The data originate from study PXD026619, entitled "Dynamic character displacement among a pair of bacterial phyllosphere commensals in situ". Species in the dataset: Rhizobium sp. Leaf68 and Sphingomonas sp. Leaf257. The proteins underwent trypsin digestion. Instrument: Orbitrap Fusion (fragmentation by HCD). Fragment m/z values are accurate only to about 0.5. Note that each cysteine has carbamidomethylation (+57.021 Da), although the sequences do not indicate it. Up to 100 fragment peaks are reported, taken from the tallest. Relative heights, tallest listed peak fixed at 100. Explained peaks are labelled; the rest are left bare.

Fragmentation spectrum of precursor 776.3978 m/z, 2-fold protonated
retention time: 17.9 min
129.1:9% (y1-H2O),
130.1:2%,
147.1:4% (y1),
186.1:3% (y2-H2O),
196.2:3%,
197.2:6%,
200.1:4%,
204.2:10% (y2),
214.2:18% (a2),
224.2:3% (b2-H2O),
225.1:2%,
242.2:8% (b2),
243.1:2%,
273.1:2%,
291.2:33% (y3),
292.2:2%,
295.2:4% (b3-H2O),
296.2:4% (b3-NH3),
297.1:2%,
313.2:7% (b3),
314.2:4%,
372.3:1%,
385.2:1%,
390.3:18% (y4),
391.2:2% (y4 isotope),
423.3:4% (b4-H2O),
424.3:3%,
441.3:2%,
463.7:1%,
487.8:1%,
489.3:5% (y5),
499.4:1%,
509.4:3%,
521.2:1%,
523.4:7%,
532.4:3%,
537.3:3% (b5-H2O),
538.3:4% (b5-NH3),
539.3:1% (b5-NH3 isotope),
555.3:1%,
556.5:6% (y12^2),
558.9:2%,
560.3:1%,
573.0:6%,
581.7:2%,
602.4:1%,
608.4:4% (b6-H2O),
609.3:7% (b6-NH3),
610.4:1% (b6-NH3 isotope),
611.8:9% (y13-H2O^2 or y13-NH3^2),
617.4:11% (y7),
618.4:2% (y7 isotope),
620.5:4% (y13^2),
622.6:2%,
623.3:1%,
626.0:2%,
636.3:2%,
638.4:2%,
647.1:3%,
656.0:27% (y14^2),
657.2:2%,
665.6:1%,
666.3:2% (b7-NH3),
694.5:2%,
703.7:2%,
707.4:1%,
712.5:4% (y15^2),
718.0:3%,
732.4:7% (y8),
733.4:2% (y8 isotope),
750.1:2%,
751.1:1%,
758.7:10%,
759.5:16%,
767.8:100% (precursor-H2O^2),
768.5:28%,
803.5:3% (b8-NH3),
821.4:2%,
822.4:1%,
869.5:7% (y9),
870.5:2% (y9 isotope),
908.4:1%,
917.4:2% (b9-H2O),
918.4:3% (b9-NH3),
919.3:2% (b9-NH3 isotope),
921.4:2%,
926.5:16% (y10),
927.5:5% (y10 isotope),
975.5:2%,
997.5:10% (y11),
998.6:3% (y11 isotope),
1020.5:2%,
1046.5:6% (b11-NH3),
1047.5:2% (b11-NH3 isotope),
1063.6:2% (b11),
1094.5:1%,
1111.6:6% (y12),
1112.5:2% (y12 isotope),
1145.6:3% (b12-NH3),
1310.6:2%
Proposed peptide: QIAQNAGHDGAVVSGK 0.99
Modifications: none | Formula: C64H106N22O23 | Theoretical neutral mass: 1550.7801 Da | Precursor mass error: +0.6 ppm | Cleavages seen: 14 of 15 | Protein match: Chaperonin GroEL (groL, A0ABU5LUD5) | Location: 453-468 | Stretches of unproven order: G10-A11